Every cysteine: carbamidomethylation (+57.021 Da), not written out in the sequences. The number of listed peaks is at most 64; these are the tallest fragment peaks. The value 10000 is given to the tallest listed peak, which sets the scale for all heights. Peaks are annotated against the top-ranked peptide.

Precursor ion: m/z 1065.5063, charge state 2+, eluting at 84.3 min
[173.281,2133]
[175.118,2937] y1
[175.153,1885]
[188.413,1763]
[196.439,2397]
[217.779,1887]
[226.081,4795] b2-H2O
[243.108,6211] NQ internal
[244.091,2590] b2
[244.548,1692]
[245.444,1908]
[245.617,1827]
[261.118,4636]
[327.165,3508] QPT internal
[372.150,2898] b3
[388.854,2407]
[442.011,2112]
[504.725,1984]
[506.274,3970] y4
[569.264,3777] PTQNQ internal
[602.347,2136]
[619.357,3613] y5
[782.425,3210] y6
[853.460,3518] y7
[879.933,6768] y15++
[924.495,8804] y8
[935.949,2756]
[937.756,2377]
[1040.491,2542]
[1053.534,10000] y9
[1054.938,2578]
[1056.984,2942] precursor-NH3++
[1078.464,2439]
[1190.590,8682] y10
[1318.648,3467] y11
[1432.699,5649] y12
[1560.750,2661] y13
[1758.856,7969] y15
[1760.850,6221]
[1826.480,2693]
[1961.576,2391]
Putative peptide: [+42.0106]-SNQPTQNQHEAAYLSLMR, 99%
Modified residues: acetylation on the N-terminus
Formula: C89H140N28O31S
Precursor error: +1.0 ppm
Explained intensity: 65%
Bonds covered: 13 of 17
Protein: Si:ch211-210b2.2 (LOC115569421, A0A671THX7)
Organism: Sparus aurata
Observed mass: 2128.998 Da

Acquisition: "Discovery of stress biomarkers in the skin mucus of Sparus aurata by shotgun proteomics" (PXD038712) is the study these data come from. The sample was sourced from Sparus aurata. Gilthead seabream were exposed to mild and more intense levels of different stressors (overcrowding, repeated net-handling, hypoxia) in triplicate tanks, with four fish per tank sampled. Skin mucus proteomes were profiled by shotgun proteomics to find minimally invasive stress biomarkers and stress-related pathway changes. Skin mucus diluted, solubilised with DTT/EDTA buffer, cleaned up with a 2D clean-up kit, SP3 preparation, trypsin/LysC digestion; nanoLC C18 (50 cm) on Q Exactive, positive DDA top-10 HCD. Sample conditions: material: skin mucus; treatment: hypoxia. The peptides result from digestion with trypsin. Instrument = Q Exactive.